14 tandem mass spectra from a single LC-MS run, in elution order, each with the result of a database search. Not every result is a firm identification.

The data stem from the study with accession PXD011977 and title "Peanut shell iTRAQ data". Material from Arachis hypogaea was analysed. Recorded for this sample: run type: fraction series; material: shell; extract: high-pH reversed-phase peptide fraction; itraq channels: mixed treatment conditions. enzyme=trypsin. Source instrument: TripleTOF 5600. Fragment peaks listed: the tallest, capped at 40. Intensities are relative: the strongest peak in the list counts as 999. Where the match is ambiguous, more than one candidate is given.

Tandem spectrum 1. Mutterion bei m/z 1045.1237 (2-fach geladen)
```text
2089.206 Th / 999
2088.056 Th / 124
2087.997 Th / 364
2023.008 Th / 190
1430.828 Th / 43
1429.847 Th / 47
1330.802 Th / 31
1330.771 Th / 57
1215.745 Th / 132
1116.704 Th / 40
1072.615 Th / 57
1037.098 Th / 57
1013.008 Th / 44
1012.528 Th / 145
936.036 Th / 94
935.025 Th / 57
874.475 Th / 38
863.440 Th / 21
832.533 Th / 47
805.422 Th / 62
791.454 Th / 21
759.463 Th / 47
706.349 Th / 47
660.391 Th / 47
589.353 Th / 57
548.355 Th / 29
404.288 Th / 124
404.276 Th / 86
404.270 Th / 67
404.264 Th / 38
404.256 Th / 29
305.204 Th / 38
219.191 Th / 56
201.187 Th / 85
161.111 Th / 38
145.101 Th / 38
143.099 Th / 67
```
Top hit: (+304.21)-VGQAVDVVGQAGRPK(+304.21) [firm]
Interpreted peaks:
y9+: 1215.745
b1+: 404.276
b8+: 1072.615
y10+: 1330.771
b3+: 589.353
y5+: 832.533
b4+: 660.391
b5+: 759.463
y11+: 1429.847

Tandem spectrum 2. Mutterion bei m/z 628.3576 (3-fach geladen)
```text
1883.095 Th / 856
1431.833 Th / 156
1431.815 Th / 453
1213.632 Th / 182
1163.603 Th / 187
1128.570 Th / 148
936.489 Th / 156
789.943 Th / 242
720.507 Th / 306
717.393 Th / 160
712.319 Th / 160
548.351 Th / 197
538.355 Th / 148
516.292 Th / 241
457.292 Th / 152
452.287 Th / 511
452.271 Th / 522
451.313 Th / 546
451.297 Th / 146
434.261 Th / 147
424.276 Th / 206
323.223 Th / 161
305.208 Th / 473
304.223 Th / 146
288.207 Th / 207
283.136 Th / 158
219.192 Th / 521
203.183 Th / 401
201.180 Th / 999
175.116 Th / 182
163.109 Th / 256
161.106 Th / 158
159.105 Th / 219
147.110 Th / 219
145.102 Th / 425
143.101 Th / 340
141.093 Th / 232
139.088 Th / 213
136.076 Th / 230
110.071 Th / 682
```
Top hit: (+304.21)-FPGQLNSDLRK(+304.21) [good]
Interpreted peaks:
parent+: 1883.095
y1+: 451.313
b1+: 452.287
y10+: 1431.815
y3+: 720.507
b8+: 1163.603
b4-NH3+: 717.393

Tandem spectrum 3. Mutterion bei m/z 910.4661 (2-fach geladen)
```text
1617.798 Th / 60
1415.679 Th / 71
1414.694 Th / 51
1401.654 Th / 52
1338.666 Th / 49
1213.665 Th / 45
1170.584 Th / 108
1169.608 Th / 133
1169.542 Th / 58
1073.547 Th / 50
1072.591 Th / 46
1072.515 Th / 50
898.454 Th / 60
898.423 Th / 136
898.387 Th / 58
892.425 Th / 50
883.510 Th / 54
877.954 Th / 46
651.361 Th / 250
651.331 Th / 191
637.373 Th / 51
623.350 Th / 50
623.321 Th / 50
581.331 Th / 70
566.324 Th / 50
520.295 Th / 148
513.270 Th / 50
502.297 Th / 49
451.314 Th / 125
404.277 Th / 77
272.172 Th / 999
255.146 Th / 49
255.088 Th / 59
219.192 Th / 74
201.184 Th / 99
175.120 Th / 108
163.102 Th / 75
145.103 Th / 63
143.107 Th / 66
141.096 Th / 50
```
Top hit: (+304.21)-TNMPPGPFISSDPR [good]
Interpreted peaks:
y2+: 272.172
b3+: 651.331
b2+: 520.295
y11+: 1169.608
y1+: 175.120
y13+: 1414.694
a3+: 623.350
y2-NH3+: 255.146
b2-H2O+: 502.297

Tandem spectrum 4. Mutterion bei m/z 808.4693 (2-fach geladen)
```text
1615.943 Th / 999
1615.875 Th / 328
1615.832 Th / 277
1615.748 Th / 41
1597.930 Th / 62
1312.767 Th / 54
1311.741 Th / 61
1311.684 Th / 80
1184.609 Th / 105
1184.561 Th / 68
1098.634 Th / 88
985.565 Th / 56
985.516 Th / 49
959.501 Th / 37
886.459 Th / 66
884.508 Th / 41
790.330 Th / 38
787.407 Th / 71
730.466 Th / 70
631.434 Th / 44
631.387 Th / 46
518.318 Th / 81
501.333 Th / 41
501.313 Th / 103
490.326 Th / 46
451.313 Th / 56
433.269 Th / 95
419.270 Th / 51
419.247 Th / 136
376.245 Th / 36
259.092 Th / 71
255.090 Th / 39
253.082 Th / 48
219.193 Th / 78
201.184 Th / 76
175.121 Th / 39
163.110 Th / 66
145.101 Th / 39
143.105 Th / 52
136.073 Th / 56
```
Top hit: (+304.21)-NVLVVGGGDGGVLR [good]
Interpreted peaks:
parent+: 1615.943
y5+: 501.313
y12+: 1098.634
b2+: 518.318
y9+: 787.407
b4+: 730.466
y10+: 886.459
b12-NH3+: 1311.741
a2+: 490.326
y1+: 175.121

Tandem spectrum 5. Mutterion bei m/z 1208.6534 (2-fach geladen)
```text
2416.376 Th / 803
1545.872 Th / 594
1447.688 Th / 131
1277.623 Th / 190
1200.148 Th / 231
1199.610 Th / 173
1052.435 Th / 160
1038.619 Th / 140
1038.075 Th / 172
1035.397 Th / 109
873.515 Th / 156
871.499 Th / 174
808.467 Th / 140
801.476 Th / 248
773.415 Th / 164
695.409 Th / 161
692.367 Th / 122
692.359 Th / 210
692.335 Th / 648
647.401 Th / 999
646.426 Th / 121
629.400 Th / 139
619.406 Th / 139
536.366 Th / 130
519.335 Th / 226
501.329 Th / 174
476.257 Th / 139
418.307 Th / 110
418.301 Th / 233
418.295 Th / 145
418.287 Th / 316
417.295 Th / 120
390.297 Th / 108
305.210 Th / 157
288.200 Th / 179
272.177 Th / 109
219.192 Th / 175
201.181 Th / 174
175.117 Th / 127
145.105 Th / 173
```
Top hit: (+304.21)-LTQPGAPGLSGNLVDSEGFPR [good]
Interpreted peaks:
b3+: 647.401
y6+: 692.335
b5+: 801.476
parent-NH3++: 1200.148
b2+: 519.335
y12+: 1277.623
b2-H2O+: 501.329
cleaved tag: 305.210
b1+: 418.295
a3+: 619.406
y4+: 476.257
b3-H2O+: 629.400
y1+: 175.117
y2+: 272.177
a1+: 390.297

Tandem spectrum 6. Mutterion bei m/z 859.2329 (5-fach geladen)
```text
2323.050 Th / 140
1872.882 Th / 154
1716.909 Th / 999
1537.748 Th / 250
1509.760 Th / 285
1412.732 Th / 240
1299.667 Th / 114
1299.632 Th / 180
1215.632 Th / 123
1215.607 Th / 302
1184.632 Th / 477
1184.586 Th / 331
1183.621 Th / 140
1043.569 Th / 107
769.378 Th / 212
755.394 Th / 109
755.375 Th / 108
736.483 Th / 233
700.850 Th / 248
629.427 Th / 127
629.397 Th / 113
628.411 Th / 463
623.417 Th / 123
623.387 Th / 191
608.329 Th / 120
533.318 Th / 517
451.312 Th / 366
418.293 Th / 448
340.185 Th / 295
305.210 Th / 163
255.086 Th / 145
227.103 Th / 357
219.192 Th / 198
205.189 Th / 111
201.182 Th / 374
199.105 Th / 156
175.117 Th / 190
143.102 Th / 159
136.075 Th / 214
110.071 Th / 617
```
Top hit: (+304.21)-RPEEVGAGDQGHMFGYATDETPELMPLSHVLATK(+304.21) [tentative]
Interpreted peaks:
imm H: 110.071
y1+: 451.312
int(PEL): 340.185
a12+: 1509.760
b12+: 1537.748
b11++: 700.850
y4+: 736.483
imm Y: 136.075
b12++: 769.378
cleaved tag: 305.210
b15+: 1872.882
b19+: 2323.050
b9+: 1215.632
b7+: 1043.569

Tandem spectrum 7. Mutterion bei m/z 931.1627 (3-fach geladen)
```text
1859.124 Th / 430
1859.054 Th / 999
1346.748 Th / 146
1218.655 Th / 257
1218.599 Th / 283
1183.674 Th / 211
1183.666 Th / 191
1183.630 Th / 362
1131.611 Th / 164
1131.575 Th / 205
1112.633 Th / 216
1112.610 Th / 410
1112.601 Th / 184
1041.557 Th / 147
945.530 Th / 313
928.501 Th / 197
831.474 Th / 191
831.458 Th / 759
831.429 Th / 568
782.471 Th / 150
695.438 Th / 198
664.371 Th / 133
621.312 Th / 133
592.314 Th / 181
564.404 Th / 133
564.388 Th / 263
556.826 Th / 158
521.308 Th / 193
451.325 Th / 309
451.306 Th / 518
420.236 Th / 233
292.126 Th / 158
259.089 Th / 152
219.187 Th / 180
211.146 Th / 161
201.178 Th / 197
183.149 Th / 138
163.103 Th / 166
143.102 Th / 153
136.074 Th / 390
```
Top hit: (+304.21)-DNSPLPIAAYQVSGEYSMIK(+304.21) [firm]
Interpreted peaks:
b5+: 831.458
y12-H2O++: 831.429
imm Y: 136.074
y5+: 945.530
y1+: 451.325
y8+: 1218.655
b1+: 420.236
b8+: 1112.633
y3+: 695.438
b6+: 928.501
b9+: 1183.666
y7+: 1131.611
int(PL): 211.146
y4+: 782.471
b10+: 1346.748
int(PL-CO): 183.149
y2+: 564.404
b3+: 621.312

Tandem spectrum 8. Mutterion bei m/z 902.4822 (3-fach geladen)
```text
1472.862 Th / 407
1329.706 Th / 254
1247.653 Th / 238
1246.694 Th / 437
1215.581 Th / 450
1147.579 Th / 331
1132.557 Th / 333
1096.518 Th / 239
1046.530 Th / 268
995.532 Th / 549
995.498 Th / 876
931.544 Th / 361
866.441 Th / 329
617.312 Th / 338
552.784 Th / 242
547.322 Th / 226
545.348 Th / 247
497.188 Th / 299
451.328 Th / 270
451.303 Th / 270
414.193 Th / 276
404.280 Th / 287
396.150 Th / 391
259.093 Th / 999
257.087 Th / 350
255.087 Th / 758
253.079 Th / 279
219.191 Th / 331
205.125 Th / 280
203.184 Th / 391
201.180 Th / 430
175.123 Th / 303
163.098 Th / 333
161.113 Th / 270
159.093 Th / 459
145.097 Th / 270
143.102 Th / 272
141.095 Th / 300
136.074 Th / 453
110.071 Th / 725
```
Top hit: (+304.21)-QSAQFEHTLLVTDTGVEVLTGR [good]
Interpreted peaks:
b6+: 995.498
imm H: 110.071
b8-H2O+: 1215.581
b8++: 617.312
b7+: 1132.557
y11+: 1147.579
b5+: 866.441
y10+: 1046.530
y5+: 545.348

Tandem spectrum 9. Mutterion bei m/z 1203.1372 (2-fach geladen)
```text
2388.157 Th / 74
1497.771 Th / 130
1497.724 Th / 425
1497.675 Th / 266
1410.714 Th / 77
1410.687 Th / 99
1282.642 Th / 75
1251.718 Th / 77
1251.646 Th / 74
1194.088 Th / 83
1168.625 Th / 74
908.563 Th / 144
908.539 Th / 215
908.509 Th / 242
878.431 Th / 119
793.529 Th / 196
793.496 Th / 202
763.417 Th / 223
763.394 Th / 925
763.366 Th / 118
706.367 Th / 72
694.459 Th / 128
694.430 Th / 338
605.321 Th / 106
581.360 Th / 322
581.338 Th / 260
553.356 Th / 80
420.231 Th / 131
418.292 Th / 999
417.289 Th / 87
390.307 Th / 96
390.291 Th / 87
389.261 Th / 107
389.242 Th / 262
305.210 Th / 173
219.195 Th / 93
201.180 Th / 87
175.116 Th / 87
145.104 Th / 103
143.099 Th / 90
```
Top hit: (+304.21)-IYLVDSGAQYLDGTTDITR [firm]
Interpreted peaks:
b1+: 418.292
y7+: 763.394
y14+: 1497.724
b2+: 581.360
b5+: 908.539
cleaved tag: 305.210
y8+: 878.431
y5+: 605.321
y13+: 1410.687
a1+: 390.307
y1+: 175.116
a2+: 553.356
y11+: 1282.642
y6+: 706.367

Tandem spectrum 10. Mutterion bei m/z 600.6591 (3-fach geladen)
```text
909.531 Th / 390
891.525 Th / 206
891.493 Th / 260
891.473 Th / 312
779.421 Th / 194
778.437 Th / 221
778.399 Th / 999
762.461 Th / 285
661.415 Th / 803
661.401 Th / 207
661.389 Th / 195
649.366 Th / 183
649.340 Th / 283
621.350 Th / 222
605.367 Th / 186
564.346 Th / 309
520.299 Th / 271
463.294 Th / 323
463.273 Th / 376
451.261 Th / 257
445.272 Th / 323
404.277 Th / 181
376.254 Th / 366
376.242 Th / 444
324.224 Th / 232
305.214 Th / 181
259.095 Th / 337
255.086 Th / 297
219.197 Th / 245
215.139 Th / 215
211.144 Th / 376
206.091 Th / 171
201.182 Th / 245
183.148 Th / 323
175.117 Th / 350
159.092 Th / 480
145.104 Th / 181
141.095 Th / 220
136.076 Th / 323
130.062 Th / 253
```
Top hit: (+304.21)-ASWEIFTPLLYR [firm]
Interpreted peaks:
b4+: 778.399
imm W: 159.092
y7+: 909.531
int(PL): 211.144
b2+: 463.273
b1+: 376.254
y1+: 175.117
int(PL-CO): 183.148
b2-H2O+: 445.272
imm Y: 136.076
y4+: 564.346
y6+: 762.461
b5+: 891.493
y3+: 451.261
y5+: 661.401
b3+: 649.366
cleaved tag: 305.214

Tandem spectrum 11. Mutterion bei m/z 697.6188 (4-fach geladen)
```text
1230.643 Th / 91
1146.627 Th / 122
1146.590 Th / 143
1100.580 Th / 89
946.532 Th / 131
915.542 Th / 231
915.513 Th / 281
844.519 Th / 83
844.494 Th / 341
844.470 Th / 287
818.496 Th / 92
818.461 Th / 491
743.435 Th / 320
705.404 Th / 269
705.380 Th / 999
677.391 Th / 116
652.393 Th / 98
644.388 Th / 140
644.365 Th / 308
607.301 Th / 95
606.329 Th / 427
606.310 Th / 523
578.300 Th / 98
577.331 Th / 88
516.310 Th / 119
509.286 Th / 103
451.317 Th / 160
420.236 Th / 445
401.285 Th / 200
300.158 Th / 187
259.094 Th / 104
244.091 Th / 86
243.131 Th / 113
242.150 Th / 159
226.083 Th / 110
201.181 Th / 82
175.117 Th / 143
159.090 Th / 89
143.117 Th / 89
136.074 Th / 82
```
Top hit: (+304.21)-DWVIQAELEGIENAATVQDLIR [firm]
Interpreted peaks:
b3+: 705.380
b2+: 606.310
b4+: 818.461
b1+: 420.236
y7+: 844.494
y6+: 743.435
y5+: 644.365
y8+: 915.513
y3+: 401.285
b7+: 1146.590
y1+: 175.117
b5+: 946.532
y4+: 516.310
a3+: 677.391
int(EL): 243.131
y10+: 1100.580
imm W: 159.090
int(EN): 244.091

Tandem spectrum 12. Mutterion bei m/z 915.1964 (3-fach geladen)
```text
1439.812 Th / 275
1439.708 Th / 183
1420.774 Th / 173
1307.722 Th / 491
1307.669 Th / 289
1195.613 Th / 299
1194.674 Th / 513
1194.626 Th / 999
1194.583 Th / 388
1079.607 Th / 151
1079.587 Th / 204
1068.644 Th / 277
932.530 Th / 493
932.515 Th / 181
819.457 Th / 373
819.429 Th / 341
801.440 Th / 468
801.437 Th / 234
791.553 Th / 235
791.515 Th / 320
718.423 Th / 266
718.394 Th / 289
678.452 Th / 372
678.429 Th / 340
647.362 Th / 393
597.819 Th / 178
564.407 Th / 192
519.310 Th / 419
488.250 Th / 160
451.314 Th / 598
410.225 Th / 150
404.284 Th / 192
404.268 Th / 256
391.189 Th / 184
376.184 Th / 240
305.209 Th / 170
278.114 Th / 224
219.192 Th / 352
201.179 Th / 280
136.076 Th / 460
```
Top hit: (+304.21)-VDQATLFDLILAANYLNIK(+304.21) [firm]
Interpreted peaks:
b8+: 1194.626
y1+: 451.314
b6+: 932.530
b9+: 1307.722
b5-H2O+: 801.440
imm Y: 136.076
b2+: 519.310
b3+: 647.362
b5+: 819.457
y3+: 678.452
y4+: 791.515
b4+: 718.394
y6+: 1068.644
int(NY): 278.114
b1+: 404.284
y2+: 564.407
b10+: 1420.774
b7+: 1079.607

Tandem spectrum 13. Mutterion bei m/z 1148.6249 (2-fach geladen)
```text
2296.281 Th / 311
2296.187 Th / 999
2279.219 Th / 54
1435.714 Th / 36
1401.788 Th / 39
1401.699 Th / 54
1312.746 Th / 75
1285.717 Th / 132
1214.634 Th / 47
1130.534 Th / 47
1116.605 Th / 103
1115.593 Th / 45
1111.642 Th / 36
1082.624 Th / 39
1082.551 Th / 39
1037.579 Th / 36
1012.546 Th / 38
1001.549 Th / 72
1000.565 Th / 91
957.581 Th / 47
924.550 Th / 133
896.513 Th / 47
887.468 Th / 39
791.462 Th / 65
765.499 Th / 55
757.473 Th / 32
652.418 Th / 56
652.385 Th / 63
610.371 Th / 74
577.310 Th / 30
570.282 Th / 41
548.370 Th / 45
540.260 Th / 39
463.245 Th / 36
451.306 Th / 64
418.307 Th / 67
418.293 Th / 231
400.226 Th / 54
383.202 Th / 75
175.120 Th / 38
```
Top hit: (+304.21)-IYALMDAVDNYIPIPQR [firm]
Interpreted peaks:
b1+: 418.293
y8+: 1000.565
y3-NH3+: 383.202
y5+: 610.371
b3+: 652.385
y3+: 400.226
b5+: 896.513
y10+: 1214.634
y9+: 1115.593
y1+: 175.120

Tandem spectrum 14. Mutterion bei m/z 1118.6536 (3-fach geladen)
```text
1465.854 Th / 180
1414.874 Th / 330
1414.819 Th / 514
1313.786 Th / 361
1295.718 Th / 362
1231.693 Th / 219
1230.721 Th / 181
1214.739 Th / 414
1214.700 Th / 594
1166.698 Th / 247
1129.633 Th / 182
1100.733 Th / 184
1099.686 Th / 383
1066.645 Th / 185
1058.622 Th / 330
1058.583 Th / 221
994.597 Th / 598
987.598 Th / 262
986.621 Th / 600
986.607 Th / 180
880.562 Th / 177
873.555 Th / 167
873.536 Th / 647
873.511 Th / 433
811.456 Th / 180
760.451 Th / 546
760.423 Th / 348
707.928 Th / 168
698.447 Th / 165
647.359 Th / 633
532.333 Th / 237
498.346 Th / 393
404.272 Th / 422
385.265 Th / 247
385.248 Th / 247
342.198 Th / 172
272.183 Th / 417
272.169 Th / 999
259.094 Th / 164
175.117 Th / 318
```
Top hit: (+304.21)-VQDLLLLDVTPLSLGLETAGGVM(+15.99)TVLIPR [fair]; (+304.21)-VQDLLLLDVTPLSLGIETAGGVM(+15.99)TVLIPR [speculative]
Interpreted peaks, assuming the first:
y2+: 272.169
b5+: 873.536
b3+: 647.359
b6+: 986.621
y10-CH4SO+: 994.597
b4+: 760.451
b10+: 1414.819
b1+: 404.272
b8+: 1214.739
y4+: 498.346
b7+: 1099.686
y13-CH4SO+: 1295.718
b9+: 1313.786
y10+: 1058.622
y1+: 175.117
y3+: 385.248
b2+: 532.333
y11+: 1129.633
int(DLL): 342.198
y6+: 698.447